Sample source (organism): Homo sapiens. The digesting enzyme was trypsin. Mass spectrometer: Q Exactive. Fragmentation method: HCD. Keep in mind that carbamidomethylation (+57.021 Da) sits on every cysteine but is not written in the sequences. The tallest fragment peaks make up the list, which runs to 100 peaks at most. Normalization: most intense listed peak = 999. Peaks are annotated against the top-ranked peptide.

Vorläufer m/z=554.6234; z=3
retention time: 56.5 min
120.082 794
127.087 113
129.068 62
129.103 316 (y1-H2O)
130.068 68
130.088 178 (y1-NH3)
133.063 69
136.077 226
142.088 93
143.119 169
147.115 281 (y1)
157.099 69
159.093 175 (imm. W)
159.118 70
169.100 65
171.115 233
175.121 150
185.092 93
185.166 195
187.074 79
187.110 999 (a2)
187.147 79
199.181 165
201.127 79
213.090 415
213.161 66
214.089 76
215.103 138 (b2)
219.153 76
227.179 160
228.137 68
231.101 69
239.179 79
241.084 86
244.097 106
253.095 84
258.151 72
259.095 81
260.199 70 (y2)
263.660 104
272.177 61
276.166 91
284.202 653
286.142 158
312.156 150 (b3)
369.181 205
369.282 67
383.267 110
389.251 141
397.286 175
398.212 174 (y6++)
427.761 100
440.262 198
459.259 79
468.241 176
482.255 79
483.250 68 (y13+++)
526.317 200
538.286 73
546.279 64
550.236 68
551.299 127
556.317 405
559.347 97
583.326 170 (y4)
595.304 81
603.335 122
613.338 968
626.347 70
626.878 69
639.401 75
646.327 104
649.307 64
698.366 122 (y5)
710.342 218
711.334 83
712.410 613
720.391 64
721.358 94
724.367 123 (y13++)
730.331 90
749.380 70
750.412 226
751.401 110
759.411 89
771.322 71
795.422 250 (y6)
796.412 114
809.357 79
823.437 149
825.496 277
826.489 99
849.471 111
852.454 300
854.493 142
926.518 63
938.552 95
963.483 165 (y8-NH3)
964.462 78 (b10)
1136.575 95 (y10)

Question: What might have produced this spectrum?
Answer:
- DVPDVGVQGPDWHLK (0.99)